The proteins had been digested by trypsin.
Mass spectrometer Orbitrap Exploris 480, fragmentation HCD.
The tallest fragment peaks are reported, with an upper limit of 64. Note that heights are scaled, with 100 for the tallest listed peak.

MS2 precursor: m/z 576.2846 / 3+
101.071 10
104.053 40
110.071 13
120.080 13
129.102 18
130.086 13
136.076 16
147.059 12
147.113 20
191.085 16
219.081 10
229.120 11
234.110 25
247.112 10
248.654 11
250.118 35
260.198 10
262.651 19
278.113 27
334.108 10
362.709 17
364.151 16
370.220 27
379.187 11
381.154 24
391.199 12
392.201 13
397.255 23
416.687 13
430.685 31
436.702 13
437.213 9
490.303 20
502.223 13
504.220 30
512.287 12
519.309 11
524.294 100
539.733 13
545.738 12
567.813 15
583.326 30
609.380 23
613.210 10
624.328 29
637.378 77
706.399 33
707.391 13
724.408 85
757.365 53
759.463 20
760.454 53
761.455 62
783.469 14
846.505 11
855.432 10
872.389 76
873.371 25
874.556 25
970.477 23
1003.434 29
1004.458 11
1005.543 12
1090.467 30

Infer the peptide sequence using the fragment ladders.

The precursor ion at m/z 576.2846 carries charge 3+, so its neutral mass is 1725.832 Da.

Here is the y series, read from the C-terminus and starting from water plus a proton (19.018):
y1 147.113: +128.095 = K
y2 260.198: +113.085 = L/I
y3 397.255: +137.057 = H
y4 512.287: +115.032 = D
y5 583.326: +71.039 = A
y? 757.365: +174.039 = a gap that could be A + C
y? 872.389: +115.024 = D
y? 1003.434: +131.045 = M
y? 1090.467: +87.033 = S
Delta (MH+ - last y): 636.37 = a stretch that the mass alone does not identify

Start at 1.007 (a proton) and follow the b series from the N-terminus:
b? 370.220: +369.213 = a stretch that the mass alone does not identify
b? 524.294: +154.074 = a gap that could be G + P
b? 637.378: +113.084 = L/I
b? 724.408: +87.030 = S
b? 970.477: +246.069 = a gap that could be D + M

From these steps alone: [369.213][154.074]LSMD[174.039]ADHLK. Leu and Ile weigh the same, so both are written L.

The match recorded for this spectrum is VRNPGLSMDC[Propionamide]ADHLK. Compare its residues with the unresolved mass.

369.213 = VRN (calculated 369.212)
154.074 = PG (calculated 154.074)
174.039 = C[Propionamide] (calculated 174.046)
Peptide mass: 1725.829 Da (calculated).

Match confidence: 0.90
Peak identities: 104.053 [Imm-M], 110.071 [Imm-H], 120.080 [b2-NH3^2], 129.102 [y1-H2O], 130.086 [y1-NH3], 147.113 [y1], 191.085 [internal-SM-CO], 219.081 [internal-SM], 260.198 [y2], 262.651 [b5^2], 334.108 [internal-SMD], 362.709 [b7^2], 370.220 [b3], 379.187 [y6^2], 397.255 [y3], 436.702 [y7^2], 437.213 [internal-ADHL], 502.223 [y8^2], 512.287 [y4], 524.294 [b5], 545.738 [y9^2], 583.326 [y5], 609.380 [a6], 637.378 [b6], 706.399 [b7-H2O], 707.391 [b7-NH3], 724.408 [b7], 757.365 [y6], 872.389 [y7], 970.477 [b9], 1003.434 [y8], 1090.467 [y9]